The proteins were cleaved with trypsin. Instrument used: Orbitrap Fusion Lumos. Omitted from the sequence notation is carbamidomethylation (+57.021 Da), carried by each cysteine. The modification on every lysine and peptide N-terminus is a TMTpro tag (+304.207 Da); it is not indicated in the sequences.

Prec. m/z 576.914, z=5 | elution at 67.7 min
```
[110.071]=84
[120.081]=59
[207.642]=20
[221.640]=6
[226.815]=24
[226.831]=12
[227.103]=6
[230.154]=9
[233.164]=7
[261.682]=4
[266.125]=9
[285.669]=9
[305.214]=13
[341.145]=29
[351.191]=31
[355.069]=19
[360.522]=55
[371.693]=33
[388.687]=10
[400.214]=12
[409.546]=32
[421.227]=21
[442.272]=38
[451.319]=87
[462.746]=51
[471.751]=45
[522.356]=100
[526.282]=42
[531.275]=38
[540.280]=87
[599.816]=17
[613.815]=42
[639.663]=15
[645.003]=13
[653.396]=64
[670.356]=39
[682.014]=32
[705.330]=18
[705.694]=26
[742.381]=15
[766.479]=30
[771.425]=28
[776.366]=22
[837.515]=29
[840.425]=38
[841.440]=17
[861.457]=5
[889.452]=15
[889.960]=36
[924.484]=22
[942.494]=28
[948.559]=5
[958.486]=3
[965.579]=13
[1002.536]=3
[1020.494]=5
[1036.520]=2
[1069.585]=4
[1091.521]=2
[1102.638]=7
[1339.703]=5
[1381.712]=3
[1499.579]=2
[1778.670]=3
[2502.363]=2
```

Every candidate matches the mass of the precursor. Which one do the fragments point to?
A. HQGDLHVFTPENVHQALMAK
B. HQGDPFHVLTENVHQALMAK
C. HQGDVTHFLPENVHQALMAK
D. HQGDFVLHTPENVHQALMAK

C
Compare the matched b and y ions: 21 for A, 18 for B, 29 for C and 22 for D.

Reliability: 99%
Matched peaks: 110.07: H immonium; 120.08: F immonium; 221.64: b1++; 227.10: int. PE; 261.68: y2++; 266.13: int. HQ; 285.67: b2++; 305.21: cleaved tag; 341.15: int. PEN; 360.52: b7+++; 371.69: b4++; 409.55: b8+++; 421.23: b5++; 442.27: b1; 451.32: y1; 462.75: b6-H2O++; 471.75: b6++; 522.36: y2; 531.28: b7-H2O++; 540.28: b7++; 613.82: b8++; 653.40: y3; 670.36: b9++; 682.01: b15+++; 705.33: int. PENVHQ; 705.69: b16+++; 742.38: b4; 766.48: y4; 771.43: y11++; 837.52: y5; 840.43: b12++; 841.44: b5; 889.96: b13++; 924.48: b6-H2O; 942.49: b6; 958.49: b14++; 965.58: y6; 1102.64: y7; 1339.70: b9